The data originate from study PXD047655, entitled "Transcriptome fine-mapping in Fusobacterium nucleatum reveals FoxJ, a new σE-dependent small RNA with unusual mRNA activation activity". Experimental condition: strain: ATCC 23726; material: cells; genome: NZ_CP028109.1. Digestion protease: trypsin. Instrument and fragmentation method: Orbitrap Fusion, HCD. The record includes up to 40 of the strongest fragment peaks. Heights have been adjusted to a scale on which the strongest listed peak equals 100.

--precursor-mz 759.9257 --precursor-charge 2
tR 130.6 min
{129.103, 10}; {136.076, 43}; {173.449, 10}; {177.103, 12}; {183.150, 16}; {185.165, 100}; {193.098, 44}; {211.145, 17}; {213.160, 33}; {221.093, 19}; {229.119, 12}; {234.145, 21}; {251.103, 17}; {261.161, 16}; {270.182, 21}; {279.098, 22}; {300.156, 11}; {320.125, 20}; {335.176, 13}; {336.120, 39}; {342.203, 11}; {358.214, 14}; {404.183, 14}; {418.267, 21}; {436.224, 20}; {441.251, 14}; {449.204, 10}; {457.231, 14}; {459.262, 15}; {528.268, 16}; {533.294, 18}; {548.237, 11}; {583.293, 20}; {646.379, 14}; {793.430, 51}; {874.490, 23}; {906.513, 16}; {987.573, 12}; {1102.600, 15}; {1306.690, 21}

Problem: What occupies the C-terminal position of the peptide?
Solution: The residue is lysine (K).

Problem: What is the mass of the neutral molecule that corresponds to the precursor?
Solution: 1517.837 Da, which is the difference m/z − 1.00728 multiplied by 2.

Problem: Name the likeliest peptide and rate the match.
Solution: IVGFDIDLLDAISK
Probability correct: 0.99

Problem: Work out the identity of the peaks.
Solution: 129.10 = y1-H2O, 185.17 = a2, 213.16 = b2, 234.15 = y2, 270.18 = b3, 300.16 = int. LDA, 320.13 = int. GFD, 342.20 = int. IDL, 418.27 = y4, 457.23 = int. DIDL, 533.29 = y5, 646.38 = y6, 874.49 = y8, 987.57 = y9, 1102.60 = y10, 1306.69 = y12